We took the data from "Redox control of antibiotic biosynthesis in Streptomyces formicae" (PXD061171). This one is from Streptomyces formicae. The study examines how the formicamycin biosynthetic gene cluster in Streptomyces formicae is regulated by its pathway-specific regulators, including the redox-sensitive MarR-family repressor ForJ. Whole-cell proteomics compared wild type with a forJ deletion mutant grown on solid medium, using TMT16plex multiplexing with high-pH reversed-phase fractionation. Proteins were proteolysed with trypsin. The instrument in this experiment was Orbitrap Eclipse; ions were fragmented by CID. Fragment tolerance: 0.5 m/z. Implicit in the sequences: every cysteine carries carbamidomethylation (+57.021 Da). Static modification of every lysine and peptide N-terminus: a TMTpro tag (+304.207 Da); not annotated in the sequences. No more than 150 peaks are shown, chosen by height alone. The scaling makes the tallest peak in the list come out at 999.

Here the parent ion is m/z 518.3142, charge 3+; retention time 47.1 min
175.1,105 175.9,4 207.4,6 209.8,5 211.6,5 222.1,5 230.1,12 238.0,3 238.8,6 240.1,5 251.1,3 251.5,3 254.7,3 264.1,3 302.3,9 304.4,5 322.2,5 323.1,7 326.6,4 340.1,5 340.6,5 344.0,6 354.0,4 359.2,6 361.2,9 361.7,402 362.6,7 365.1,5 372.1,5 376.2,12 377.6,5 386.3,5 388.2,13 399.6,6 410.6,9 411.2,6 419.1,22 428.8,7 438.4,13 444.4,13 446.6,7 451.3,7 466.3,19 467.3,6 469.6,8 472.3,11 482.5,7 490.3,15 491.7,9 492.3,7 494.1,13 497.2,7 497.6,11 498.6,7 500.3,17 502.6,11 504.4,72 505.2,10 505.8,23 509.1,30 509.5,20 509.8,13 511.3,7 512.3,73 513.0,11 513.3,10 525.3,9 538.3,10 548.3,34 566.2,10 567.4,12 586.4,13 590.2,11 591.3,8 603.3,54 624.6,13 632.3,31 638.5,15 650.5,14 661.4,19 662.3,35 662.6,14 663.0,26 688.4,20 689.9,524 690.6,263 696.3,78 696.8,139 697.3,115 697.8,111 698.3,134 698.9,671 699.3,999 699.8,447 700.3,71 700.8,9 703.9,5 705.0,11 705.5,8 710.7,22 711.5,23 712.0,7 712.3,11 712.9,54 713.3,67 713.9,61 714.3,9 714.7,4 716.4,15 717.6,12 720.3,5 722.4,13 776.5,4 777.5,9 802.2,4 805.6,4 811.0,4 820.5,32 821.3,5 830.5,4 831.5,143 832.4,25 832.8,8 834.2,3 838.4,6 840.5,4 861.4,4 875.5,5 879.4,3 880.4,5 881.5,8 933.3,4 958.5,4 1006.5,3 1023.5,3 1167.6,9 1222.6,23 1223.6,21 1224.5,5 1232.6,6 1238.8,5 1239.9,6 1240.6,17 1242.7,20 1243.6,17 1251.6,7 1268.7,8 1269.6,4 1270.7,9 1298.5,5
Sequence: AQVIDKDR (confidence 99%)
Mods: only the fixed ones
Chemical formula: C55[13C]14H119N15[15N]4O20
Mass error: -1.4 ppm
Share of listed intensity explained: 28%
Cleavages seen: 6 of 7
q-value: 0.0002
Protein: 3-hydroxyisobutyryl-CoA hydrolase (KY5_7616, A0A291QMC7)
Organism: Streptomyces formicae
Marked peaks:
* 175.1 = y1
* 361.7 = y3²⁺
* 419.1 = y4²⁺
* 504.4 = b2
* 505.2 = b2 13C
* 512.3 = precursor-H2O³⁺
* 603.3 = b3
* 632.3 = b6²⁺
* 689.9 = b7²⁺
* 698.3 = b4-H2O
* 820.5 = y4-NH3
* 821.3 = y4-NH3 13C
* 831.5 = b5
* 832.4 = b5 13C